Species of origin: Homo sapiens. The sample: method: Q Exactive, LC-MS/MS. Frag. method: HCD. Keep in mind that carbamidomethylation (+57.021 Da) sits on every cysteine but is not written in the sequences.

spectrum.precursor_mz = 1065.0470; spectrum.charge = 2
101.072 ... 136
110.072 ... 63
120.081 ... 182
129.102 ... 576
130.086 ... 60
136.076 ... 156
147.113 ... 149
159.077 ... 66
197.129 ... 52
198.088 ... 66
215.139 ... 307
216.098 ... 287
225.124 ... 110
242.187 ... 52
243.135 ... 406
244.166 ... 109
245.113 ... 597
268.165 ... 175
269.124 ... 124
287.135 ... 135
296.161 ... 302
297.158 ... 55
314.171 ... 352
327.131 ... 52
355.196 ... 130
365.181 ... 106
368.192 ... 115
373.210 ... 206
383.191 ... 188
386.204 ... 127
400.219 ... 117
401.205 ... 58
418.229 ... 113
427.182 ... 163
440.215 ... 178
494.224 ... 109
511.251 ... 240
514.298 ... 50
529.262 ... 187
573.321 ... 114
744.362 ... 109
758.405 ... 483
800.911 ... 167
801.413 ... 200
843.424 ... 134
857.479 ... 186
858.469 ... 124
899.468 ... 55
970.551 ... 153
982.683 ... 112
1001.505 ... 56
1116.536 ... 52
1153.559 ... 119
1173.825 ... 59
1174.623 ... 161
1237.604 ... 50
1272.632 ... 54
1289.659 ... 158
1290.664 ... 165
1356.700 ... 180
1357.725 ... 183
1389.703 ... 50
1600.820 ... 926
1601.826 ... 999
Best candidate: ELASQPDVDGFLVGGASLKPE
Match confidence: 99%
Mods: none | Elemental formula: C94H149N23O33 | Mass error: +5.0 ppm | Cleavages seen: 11 of 20 | From protein: Triosephosphate isomerase (TPI1, P60174) | Protein's organism: Homo sapiens | Measured neutral mass: 2128.079 Da
Assigned peaks: 101.072 imm. Q | 120.081 imm. F | 159.077 internal AS | 198.088 internal SQ-H2O | 215.139 a2 | 216.098 internal SQ | 225.124 b2-H2O | 242.187 internal LK | 243.135 b2 | 245.113 y2 | 269.124 internal ASQ-H2O | 287.135 internal ASQ | 296.161 b3-H2O | 314.171 b3 | 355.196 y3-H2O | 373.210 y3 | 383.191 b4-H2O | 400.219 internal LASQ | 401.205 b4 | 427.182 internal PDVD | 440.215 internal QPDV | 511.251 b5-H2O | 529.262 b5 | 573.321 y5 | 758.405 y8 | 800.911 y16++ | 801.413 y16++ iso1 | 857.479 y9 | 899.468 y18-H2O++ | 970.551 y10 | 1272.632 b12 | 1289.659 y13 | 1290.664 y13 iso1 | 1600.820 y16 | 1601.826 y16 iso1